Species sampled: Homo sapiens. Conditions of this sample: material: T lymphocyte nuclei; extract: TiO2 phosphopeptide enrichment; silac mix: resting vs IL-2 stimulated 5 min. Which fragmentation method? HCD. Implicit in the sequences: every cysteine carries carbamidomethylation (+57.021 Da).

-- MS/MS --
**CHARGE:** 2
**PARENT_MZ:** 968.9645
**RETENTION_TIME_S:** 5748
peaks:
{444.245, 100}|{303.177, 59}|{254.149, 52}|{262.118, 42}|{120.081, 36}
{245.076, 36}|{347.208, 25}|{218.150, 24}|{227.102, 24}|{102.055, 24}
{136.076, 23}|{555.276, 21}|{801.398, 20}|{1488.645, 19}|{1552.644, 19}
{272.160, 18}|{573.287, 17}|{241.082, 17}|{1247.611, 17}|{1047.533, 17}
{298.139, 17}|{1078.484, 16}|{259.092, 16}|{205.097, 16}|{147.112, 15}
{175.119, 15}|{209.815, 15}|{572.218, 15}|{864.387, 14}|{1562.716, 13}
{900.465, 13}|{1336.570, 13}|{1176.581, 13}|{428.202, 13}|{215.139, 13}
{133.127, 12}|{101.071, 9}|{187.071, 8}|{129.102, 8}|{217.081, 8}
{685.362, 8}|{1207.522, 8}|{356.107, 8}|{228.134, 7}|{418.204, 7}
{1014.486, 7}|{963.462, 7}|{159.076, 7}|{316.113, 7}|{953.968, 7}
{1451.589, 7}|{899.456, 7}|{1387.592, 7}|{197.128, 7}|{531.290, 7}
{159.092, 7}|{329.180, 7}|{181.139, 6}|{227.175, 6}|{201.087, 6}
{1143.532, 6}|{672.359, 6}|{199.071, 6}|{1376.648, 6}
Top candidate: FGGLGEEAEFVEVEPEAK, probability 0.99
Intensity explained: 43% | Source protein: Sorting and assembly machinery component 50 homolog (SAMM50, Q9Y512) | Organism: Homo sapiens | Stretches of unproven order: F1-G2, G5-E6, P15-E16
Peak annotations: 147.112 y1 | 218.150 y2 | 444.245 y4 | 573.287 y5 | 672.359 y6 | 801.398 y7 | 900.465 y8 | 1047.533 y9 | 1176.581 y10 | 1247.611 y11 | 1376.648 y12 | 1562.716 y14 | 205.097 b2 | 262.118 b3 | 129.102 y1-H2O | 329.180 y3-H2O | 555.276 y5-H2O | 228.134 internal GGL | 298.139 internal PEA | 316.113 internal GEE | 102.055 imm. E | 120.081 imm. F